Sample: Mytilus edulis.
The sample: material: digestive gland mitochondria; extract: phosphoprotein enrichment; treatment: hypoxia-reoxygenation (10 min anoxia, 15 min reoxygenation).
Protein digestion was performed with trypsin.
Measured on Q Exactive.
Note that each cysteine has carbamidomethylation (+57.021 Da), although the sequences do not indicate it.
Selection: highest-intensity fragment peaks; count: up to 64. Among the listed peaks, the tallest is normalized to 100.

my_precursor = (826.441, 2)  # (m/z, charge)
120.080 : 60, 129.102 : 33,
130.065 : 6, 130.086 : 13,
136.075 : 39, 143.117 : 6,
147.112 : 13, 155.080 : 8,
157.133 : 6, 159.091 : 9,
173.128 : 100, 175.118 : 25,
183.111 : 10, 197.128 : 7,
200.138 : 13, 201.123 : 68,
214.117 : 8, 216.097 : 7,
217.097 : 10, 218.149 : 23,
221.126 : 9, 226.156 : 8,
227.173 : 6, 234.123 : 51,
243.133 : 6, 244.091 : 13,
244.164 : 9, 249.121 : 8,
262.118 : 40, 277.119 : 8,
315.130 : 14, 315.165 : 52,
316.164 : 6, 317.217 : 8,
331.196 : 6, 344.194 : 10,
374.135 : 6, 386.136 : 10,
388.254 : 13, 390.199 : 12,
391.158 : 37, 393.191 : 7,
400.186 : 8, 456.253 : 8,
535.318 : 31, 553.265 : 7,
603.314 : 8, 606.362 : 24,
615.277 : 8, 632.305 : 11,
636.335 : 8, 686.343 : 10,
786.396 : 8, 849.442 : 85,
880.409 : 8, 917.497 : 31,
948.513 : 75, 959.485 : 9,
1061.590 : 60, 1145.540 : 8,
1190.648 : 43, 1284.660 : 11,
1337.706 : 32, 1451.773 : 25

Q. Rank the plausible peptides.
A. TVNFELVNEAFAVAK
Certainty: confident
Other candidates: none close

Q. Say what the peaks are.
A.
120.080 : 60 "Imm-F", 129.102 : 33 "y1-H2O+",
130.065 : 6 "unassigned", 130.086 : 13 "y1-NH3+",
136.075 : 39 "unassigned", 143.117 : 6 "unassigned",
147.112 : 13 "y1+", 155.080 : 8 "unassigned",
157.133 : 6 "unassigned", 159.091 : 9 "unassigned",
173.128 : 100 "a2+", 175.118 : 25 "unassigned",
183.111 : 10 "b2-H2O+", 197.128 : 7 "unassigned",
200.138 : 13 "y2-H2O+", 201.123 : 68 "b2+",
214.117 : 8 "int(VN)", 216.097 : 7 "int(NE-CO)",
217.097 : 10 "unassigned", 218.149 : 23 "y2+",
221.126 : 9 "unassigned", 226.156 : 8 "unassigned",
227.173 : 6 "unassigned", 234.123 : 51 "int(NF-CO)",
243.133 : 6 "int(EL)", 244.091 : 13 "int(NE)",
244.164 : 9 "unassigned", 249.121 : 8 "int(FE-CO)",
262.118 : 40 "int(NF)", 277.119 : 8 "int(FE)",
315.130 : 14 "int(NEA)", 315.165 : 52 "b3+",
316.164 : 6 "unassigned", 317.217 : 8 "y3+",
331.196 : 6 "unassigned", 344.194 : 10 "unassigned",
374.135 : 6 "unassigned", 386.136 : 10 "unassigned",
388.254 : 13 "y4+", 390.199 : 12 "int(FEL)",
391.158 : 37 "int(NFE)", 393.191 : 7 "unassigned",
400.186 : 8 "unassigned", 456.253 : 8 "unassigned",
535.318 : 31 "y5+", 553.265 : 7 "unassigned",
603.314 : 8 "unassigned", 606.362 : 24 "y6+",
615.277 : 8 "unassigned", 632.305 : 11 "unassigned",
636.335 : 8 "unassigned", 686.343 : 10 "b6-H2O+",
786.396 : 8 "b7-NH3+", 849.442 : 85 "y8+",
880.409 : 8 "unassigned", 917.497 : 31 "unassigned",
948.513 : 75 "y9+", 959.485 : 9 "unassigned",
1061.590 : 60 "y10+", 1145.540 : 8 "unassigned",
1190.648 : 43 "y11+", 1284.660 : 11 "unassigned",
1337.706 : 32 "y12+", 1451.773 : 25 "unassigned"

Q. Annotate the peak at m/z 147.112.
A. m/z 147.112 is y1+: the last residue (K), charge 1+.

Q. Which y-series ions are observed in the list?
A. y1, y2, y3, y4, y5, y6, y8, y9, y10, y11 and y12.

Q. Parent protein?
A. GPR139 (MEDL_64786, A0A8S3VDY2), residues 290 to 304.